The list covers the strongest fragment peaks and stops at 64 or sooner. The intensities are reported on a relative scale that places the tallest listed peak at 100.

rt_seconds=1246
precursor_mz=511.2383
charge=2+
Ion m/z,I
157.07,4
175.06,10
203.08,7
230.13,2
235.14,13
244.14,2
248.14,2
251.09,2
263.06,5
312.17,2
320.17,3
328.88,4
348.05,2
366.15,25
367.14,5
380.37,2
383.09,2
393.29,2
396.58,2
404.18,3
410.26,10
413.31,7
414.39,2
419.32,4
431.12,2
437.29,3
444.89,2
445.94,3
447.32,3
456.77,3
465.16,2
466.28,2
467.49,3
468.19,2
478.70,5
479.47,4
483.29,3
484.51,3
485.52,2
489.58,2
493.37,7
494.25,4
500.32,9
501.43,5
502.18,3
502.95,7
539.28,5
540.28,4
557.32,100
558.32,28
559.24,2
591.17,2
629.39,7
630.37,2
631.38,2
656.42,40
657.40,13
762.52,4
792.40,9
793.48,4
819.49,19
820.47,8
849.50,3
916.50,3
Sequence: SDYVGSTHR
Conf.: 0.99
Mass error: -0.4 ppm
Intensity explained: 66%
Order taken from the database: S1-D2, H8-R9
Annotated peaks: 175.06 is a2 or y1 | 203.08 is b2 | 312.17 is y2 | 366.15 is b3 | 367.14 is b3 M+1 | 410.26 is y7++ | 413.31 is y3 | 414.39 is y3 M+1 | 437.29 is a4 | 447.32 is b4-H2O | 465.16 is b4 | 483.29 is y4-NH3 | 500.32 is y4 | 539.28 is y5-H2O | 557.32 is y5 | 558.32 is y5 M+1 | 656.42 is y6 | 657.40 is y6 M+1 | 819.49 is y7 | 820.47 is y7 M+1 | 916.50 is y8-H2O

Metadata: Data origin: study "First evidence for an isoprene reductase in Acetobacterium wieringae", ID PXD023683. Sample details: organism: enrichment culture (Acetobacterium wieringae and Comamonas sp.); material: cells; medium: H2/bicarbonate minimal medium; treatment: no isoprene; time: 10 days. Proteolysis was carried out with trypsin. Instrument: Orbitrap Fusion Lumos, HCD. Fragments were measured at unit resolution, so match them within 0.5 m/z.